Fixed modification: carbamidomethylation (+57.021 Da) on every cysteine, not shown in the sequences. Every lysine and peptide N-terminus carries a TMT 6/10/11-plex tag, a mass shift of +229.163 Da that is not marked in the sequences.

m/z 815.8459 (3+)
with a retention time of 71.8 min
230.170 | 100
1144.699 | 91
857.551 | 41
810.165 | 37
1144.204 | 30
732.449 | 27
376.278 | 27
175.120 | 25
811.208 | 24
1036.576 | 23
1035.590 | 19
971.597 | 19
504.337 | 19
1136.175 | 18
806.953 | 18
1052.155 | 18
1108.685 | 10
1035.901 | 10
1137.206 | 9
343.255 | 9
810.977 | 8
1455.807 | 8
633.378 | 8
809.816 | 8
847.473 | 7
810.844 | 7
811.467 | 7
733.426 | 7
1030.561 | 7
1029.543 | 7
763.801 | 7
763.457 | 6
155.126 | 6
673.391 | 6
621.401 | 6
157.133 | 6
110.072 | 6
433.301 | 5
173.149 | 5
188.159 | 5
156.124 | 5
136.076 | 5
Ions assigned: 376.278: y1 +K, 504.337: y2 +Q, 633.378: y3 +E, 732.449: y4 +V, 847.473: y5 +D, 1052.155: y12^2, 343.255: b1 +I, 621.401: b7^2, 857.551: b9^2 +KD, 971.597: b11^2 +VE, 810.165: p-17^3, 230.170: cleaved tag
Candidates:
  INKLNSIKDVEQK	0.99
Modified residues: only the fixed ones | Calculated mass: 2444.5138 Da | Matched intensity: 44% | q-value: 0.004 | Protein's organism: Mus musculus | Neutral mass: 2444.516 Da | Residues the ladder does not order: N2-I7

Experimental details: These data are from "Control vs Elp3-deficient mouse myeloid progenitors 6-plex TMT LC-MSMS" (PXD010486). The sample originates from Mus musculus. Sample details: material: bone marrow myeloid progenitor cells (Lineage- Sca1- Kit+); genotypes mixed: control (Elp3 floxed) and Elp3-deficient (Elp3 floxed vav-iCre), 3 each. The digesting enzyme was trypsin. Instrument of acquisition: Q Exactive.